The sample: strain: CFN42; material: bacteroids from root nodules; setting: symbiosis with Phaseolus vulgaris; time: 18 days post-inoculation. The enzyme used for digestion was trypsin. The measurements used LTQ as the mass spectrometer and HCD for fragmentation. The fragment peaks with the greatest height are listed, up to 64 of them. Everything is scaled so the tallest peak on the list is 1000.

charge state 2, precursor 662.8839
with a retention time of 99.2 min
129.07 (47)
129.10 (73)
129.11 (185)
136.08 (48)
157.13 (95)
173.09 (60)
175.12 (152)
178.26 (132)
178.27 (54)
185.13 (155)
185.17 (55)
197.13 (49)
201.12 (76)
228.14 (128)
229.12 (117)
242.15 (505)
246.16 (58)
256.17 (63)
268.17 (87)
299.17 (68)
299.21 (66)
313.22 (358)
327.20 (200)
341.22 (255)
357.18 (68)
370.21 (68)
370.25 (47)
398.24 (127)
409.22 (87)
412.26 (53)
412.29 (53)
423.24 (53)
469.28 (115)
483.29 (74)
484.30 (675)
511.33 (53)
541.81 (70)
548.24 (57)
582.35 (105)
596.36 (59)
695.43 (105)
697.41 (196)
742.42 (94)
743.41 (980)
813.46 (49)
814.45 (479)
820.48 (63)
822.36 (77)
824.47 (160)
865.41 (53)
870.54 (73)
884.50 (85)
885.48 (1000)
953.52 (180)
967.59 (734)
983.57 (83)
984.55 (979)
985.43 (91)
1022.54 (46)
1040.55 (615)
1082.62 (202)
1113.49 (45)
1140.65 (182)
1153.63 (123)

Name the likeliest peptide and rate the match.
  IAGVVAAPASQ(deam)LAR (90%)

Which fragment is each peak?
175.12 → y1
246.16 → y2
743.41 → y7
814.45 → y8
885.48 → y9
984.55 → y10
1140.65 → y12
185.13 → b2
242.15 → b3
341.22 → b4
511.33 → b6
157.13 → a2
313.22 → a4
129.07 → internal AG
228.14 → internal AGV
256.17 → internal GVV
327.20 → internal AGVV